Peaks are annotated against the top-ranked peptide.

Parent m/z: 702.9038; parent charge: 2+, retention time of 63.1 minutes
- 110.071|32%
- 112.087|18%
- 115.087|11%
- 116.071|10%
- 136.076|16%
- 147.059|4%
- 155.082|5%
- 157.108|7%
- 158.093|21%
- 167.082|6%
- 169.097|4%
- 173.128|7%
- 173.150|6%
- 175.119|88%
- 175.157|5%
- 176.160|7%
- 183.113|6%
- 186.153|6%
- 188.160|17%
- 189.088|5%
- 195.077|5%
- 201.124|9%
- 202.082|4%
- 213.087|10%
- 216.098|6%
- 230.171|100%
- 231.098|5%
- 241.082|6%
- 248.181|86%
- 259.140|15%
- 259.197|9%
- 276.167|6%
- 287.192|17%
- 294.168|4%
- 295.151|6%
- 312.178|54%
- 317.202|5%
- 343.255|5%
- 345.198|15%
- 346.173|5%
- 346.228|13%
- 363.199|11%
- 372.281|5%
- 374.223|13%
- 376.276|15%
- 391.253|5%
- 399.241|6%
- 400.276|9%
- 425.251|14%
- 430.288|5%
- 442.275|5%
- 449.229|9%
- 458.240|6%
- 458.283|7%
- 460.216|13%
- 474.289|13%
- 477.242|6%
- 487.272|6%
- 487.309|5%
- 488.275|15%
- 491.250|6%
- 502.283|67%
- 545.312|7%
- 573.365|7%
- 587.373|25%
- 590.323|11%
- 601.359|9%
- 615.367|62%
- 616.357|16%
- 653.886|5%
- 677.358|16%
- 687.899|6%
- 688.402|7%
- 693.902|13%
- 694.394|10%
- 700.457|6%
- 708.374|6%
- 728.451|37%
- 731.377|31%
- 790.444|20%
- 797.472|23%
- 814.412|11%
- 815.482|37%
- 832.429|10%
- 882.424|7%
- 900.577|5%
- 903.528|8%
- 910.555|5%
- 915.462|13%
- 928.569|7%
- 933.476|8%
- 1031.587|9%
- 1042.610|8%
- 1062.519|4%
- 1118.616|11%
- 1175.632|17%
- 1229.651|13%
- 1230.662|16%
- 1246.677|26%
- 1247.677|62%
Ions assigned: Imm-R-NH3 112.09 | y1-H2O 157.11 | y1-NH3 158.09 | y1 175.12 | whole tag 230.17 | y2-NH3 259.14 | a1 259.20 | y2 276.17 | b1 287.19 | y3-NH3 346.17 | a2 346.23 | y3 363.20 | b2 374.22 | y4-NH3 460.22 | a3 474.29 | y4 477.24 | b3 502.28 | a4 587.37 | y5 590.32 | b4 615.37 | y6 677.36 | precursor-H2O²⁺ 693.90 | precursor-NH3²⁺ 694.39 | a5 700.46 | b5 728.45 | y7 790.44 | b6-H2O 797.47 | b6 815.48 | a7 900.58 | y8 903.53 | b7-H2O 910.56 | b7 928.57 | y9 1031.59 | b8 1042.61 | y10 1118.62
Proposed sequence: [+229.1629]-GSQILSLNSTR
ID confidence: 99%
Could also be: nothing close
PTMs: a TMT 6/10/11-plex tag on the N-terminus | Chemical formula: C56[13C]4H106N17[15N]O20 | Monoisotopic mass: 1403.7935 Da | Precursor mass error: -0.3 ppm | Explained intensity: 49% | Backbone bonds with an ion: 10 of 10 | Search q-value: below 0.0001 | Organism: Homo sapiens | Observed mass: 1403.793 Da

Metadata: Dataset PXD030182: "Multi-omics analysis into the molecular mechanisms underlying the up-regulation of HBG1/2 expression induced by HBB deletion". The sample analysed here came from Homo sapiens. The sample: strain: HUDEP2; material: cells; mixed conditions: wild type and HBB knockout. The peptides come from proteins digested with trypsin. Peptides were fragmented with HCD and the spectra were recorded on LTQ Orbitrap.